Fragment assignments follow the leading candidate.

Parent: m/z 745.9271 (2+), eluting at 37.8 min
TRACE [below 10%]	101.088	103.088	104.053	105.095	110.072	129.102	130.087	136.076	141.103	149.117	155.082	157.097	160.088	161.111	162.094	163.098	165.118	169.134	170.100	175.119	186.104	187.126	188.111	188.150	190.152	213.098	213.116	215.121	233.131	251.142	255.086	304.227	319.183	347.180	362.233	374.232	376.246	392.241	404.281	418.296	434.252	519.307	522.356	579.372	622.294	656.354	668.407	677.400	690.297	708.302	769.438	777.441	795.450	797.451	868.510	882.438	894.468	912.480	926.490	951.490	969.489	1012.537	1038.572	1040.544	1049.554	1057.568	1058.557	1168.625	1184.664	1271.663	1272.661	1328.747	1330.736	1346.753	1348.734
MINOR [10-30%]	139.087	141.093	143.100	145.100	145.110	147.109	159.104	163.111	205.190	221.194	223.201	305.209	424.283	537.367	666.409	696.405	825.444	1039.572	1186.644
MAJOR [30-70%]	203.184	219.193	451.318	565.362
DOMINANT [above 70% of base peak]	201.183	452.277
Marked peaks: 451.32 y1+ | 522.36 y2+ | 579.37 y3+ | 666.41 y4+ | 795.45 y5+ | 926.49 y6+ | 1039.57 y7+ | 452.28 b1+ | 565.36 b2+ | 696.41 b3+ | 825.44 b4+ | 912.48 b5+ | 969.49 b6+ | 1040.54 b7+ | 777.44 y5-H2O+ | 894.47 b5-H2O+ | 951.49 b6-H2O+ | 424.28 a1+ | 537.37 a2+ | 668.41 a3+ | 797.45 a4+ | 1012.54 a7+ | 104.05 imm(M) | 305.21 intact tag
Peptide matches:
#1 [iTRAQ8plex]-FIMESGAK[iTRAQ8plex], near certain, 99%
Precursor mass error: -1.9 ppm
Matched intensity: 35%
Backbone bonds with an ion: 7 of 7
From protein: Small ribosomal subunit protein uS3 (RPS3, P23396)
Position in protein: 125-132

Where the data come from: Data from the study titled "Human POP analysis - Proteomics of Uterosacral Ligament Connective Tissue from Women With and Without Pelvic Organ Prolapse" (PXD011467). Sample from Homo sapiens. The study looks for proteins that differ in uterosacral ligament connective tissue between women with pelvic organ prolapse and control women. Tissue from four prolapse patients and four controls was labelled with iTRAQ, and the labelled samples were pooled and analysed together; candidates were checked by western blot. Recorded for this sample: material: uterosacral ligament connective tissue. Protease used: trypsin. Measured on Q Exactive.